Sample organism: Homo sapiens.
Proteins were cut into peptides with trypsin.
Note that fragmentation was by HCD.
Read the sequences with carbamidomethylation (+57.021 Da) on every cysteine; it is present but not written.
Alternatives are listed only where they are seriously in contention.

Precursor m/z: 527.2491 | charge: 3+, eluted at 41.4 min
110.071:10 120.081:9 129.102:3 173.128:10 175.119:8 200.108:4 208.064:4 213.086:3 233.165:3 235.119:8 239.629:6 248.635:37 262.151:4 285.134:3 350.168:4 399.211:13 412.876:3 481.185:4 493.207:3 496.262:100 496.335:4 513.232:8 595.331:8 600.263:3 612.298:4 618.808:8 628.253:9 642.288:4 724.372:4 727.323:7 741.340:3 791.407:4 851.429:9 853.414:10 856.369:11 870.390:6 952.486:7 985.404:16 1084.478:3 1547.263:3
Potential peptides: {"DPMHFVEEVPHSR": 0.99}
Elemental formula: C69H102N20O21S; Monoisotopic mass: 1578.7249 Da; Share of listed intensity explained: 83%; Measured neutral mass: 1578.725 Da; Order taken from the database: D1-P2
Explained peaks: immonium H = 110.07; immonium F = 120.08; y1 = 175.12; y3^2+ = 200.11; b2 = 213.09; int(PH) = 235.12; y4-H2O^2+ = 239.63; y4^2+ = 248.64; y2 = 262.15; int(HF) = 285.13; y3 = 399.21; y10^3+ = 412.88; b4 = 481.19; b8^2+ = 493.21; y4 = 496.26; y5 = 595.33; a5 = 600.26; int(PMHFV) = 612.30; y10^2+ = 618.81; b5 = 628.25; y6 = 724.37; b6 = 727.32; int(PMHFVE) = 741.34; y7 = 853.41; b7 = 856.37; y8 = 952.49; b8 = 985.40; b9 = 1084.48